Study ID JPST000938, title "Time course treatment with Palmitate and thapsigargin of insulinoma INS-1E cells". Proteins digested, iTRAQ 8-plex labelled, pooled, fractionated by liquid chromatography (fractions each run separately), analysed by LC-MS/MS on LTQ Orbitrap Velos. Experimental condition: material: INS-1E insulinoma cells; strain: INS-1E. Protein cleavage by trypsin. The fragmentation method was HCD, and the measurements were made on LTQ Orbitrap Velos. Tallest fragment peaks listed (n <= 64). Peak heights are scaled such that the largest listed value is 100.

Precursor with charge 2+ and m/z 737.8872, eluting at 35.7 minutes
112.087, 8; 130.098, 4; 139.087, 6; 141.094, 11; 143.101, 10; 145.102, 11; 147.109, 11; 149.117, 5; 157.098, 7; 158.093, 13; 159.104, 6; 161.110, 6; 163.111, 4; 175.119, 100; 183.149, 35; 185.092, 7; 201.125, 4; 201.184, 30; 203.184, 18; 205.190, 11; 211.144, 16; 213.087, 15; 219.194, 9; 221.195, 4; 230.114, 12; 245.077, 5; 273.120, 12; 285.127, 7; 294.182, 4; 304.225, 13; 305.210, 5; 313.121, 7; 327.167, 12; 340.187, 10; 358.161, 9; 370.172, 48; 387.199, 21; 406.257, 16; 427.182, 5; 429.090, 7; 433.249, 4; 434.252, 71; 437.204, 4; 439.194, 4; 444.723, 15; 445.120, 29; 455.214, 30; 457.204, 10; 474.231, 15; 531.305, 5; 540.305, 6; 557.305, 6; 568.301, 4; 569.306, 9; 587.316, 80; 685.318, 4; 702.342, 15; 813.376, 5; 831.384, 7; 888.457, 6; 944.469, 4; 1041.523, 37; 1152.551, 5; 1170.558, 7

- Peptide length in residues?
  A total of 10 residues.

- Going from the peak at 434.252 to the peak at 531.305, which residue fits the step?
  Between the peaks lies a gap of 97.053, matching proline (P), for which the residue mass is 97.053.

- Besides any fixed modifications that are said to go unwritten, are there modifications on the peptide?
  Yes - an iTRAQ 8-plex tag on the N-terminus.

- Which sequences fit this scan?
  (+304.21)-EPIEDLSPDR
Confidence: 0.99
Competing matches: -

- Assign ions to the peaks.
  y1 = 175.119, y3 = 387.199, y4 = 474.231, y5 = 587.316, y6 = 702.342, y7 = 831.384, y8 = 944.469, y9 = 1041.523, b1 = 434.252, b2 = 531.305, b5 = 888.457, y1-17 = 158.093, y2-17 = 273.120, y3-17 = 370.172, y4-17 = 457.204, y5-18 = 569.306, y6-17 = 685.318, y7-18 = 813.376, a1 = 406.257, int(SP-28) = 157.098, int(PI-28) = 183.149, int(SP) = 185.092, int(LS) = 201.125, int(PI) = 211.144, int(PD) = 213.087, int(ED) = 245.077, int(PIE) = 340.187, int(IED) = 358.161, int(PIED) = 455.214, int(PIEDL) = 568.301, R-17 immonium = 112.087, tag ion = 305.210

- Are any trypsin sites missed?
  No.

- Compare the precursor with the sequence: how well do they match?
  The error is -1.3 ppm relative to the theoretical m/z of 737.8882.

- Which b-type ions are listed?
  b1, b2 and b5.

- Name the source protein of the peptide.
  Endoplasmic reticulum transmembrane helix translocase (Atp13a1, A6KAB6, Rattus norvegicus), residues 356 to 365.